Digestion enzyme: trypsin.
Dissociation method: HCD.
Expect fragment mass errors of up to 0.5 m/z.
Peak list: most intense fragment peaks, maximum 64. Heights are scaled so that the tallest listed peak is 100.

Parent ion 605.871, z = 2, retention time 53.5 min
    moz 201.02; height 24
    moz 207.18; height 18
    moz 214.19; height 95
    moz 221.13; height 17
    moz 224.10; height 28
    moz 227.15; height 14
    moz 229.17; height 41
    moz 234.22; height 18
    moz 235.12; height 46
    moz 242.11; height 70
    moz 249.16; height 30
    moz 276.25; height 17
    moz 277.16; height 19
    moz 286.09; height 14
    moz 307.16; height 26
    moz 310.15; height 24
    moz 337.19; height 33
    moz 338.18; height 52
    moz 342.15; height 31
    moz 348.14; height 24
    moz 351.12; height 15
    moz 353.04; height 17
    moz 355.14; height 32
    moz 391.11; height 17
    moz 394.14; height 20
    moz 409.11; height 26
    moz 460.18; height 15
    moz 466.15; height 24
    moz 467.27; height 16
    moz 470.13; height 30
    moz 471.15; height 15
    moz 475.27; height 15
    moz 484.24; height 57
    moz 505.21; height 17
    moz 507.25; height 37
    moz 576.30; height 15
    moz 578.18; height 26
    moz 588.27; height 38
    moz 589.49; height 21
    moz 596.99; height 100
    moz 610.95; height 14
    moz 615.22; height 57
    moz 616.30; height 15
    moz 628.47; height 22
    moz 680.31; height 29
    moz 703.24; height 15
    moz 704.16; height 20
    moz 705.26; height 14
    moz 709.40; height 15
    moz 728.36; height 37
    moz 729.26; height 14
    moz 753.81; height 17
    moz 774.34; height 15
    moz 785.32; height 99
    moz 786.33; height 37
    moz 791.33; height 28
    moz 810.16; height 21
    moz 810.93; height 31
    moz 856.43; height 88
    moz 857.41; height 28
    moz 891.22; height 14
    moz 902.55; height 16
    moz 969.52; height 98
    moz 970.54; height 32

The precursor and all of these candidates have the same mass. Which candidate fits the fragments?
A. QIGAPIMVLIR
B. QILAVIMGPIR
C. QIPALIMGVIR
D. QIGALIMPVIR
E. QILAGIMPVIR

(E)

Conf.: 99%
Peak identities: y4 at 484.24, y5 at 615.22, y6 at 728.36, y7 at 785.32, y8 at 856.43, y9 at 969.52, b2 at 242.11, b3 at 355.14, b2-H2O at 224.10, b3-H2O at 337.19, b3-NH3 at 338.18, b4-NH3 at 409.11, b7-H2O at 709.40, a2 at 214.19, b5-NH3 or y4-H2O at 466.15, parent-H2O++ at 596.99, y5 isotope at 616.30, y6 isotope at 729.26, y7 isotope at 786.33, y8 isotope at 857.41, y9 isotope at 970.54